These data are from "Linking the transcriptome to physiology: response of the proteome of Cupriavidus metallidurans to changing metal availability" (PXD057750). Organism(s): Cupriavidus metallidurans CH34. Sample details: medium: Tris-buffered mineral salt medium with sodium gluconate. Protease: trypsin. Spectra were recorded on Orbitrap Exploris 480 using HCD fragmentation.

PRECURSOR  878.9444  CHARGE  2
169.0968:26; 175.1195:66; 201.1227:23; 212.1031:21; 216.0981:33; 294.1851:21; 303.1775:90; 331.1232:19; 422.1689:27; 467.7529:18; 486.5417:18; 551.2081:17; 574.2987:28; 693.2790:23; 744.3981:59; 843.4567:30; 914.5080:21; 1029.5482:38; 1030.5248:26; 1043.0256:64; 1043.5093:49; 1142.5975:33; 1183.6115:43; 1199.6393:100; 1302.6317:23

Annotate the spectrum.
| m/z | ion |
|---|---|
| 175.1195 | y(1) |
| 303.1775 | y(2) |
| 574.2987 | y(5) |
| 744.3981 | y(7) |
| 843.4567 | y(8) |
| 914.5080 | y(9) |
| 1029.5482 | y(10) |
| 1142.5975 | y(11) |
| 1199.6393 | y(12) |
| 216.0981 | b(2) |
| 331.1232 | b(3) |
| 1183.6115 | b(12) |

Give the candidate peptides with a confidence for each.
NTDNLGLDAVGLGVDQR
P(correct): 99%

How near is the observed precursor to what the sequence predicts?
The theoretical m/z is 878.9448, which gives an error of -0.5 ppm.

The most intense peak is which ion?
The ion at m/z 1199.6393 is y(12), corresponding to the last 12 residues (GLDAVGLGVDQR), charge 1+.

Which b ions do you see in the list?
b2, b3 and b12.

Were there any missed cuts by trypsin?
No, none.